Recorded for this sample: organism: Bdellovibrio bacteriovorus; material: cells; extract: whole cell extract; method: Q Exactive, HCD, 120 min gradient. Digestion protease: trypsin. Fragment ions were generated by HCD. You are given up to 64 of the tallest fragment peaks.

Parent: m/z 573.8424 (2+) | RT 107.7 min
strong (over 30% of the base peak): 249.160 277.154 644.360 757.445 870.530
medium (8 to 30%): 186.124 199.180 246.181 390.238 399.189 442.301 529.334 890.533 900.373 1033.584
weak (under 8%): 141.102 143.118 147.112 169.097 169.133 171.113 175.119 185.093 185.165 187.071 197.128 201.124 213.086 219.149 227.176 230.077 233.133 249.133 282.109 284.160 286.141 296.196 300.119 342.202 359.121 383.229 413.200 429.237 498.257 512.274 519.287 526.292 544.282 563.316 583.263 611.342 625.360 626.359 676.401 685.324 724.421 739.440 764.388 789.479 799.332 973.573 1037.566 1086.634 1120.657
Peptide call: LYLIDSPVVK [very strong]
Modifications: none
Precursor mass error: +0.6 ppm
Bond coverage: 8 of 9
Source protein: Isoleucine--tRNA ligase (ileS, Q6MKX0)
Location: 628-637
Taxon: Bdellovibrio bacteriovorus
Residues whose order the peaks leave open: P7-V8
Marked peaks:
a2	249.160
y8	870.530
b2	277.154
y6	644.360
y7	757.445
y5	529.334
y4	442.301
internal LI-CO	199.180
y2	246.181
y9	1033.584
b3	390.238
internal DSPV	399.189
y1	147.112
internal PV	197.128
internal PV-CO	169.133
internal SPV	284.160
internal SPVV	383.229
internal PVV	296.196
internal DSP-H2O	282.109
internal DSP	300.119
internal LID	342.202
internal IDSP	413.200
y7-H2O	739.440
internal LIDS	429.237
internal LI	227.176
internal SP	185.093